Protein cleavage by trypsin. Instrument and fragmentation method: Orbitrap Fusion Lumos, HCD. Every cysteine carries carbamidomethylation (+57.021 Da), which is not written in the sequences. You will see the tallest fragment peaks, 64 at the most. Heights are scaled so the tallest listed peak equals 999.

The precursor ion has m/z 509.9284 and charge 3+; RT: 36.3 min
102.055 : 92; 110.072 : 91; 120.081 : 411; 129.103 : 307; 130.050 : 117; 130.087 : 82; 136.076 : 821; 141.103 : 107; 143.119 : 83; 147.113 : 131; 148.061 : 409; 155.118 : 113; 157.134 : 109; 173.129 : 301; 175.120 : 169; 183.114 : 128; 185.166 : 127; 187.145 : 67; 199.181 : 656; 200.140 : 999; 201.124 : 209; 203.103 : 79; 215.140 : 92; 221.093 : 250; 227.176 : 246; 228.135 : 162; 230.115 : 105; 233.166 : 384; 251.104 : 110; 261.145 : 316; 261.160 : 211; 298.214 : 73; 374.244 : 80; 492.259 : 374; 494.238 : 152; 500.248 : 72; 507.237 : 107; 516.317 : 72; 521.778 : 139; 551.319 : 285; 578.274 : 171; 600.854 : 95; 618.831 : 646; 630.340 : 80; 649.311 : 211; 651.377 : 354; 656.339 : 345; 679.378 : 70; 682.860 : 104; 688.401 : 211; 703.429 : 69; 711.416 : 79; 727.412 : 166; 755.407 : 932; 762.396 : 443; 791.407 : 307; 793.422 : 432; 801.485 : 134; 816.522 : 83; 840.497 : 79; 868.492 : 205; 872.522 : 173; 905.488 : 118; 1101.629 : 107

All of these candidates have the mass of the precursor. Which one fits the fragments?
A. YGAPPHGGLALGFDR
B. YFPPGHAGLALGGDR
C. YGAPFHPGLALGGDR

Select A (YGAPPHGGLALGFDR).

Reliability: very strong, 99%
Peak annotations:
175.120 y1
494.238 y4
905.488 y9
521.778 y10 2+
618.831 y12 2+
682.860 y14 2+
221.093 b2
298.214 int LAL
110.072 immonium H
120.081 immonium F
136.076 immonium Y
Probable co-eluting peptide: NITVTQAIADKINK (3+, m/z 510.29): y1 147.113, b2 228.135, y3 374.244, y6 688.401, y7 801.485, y8 872.522, y10 1101.629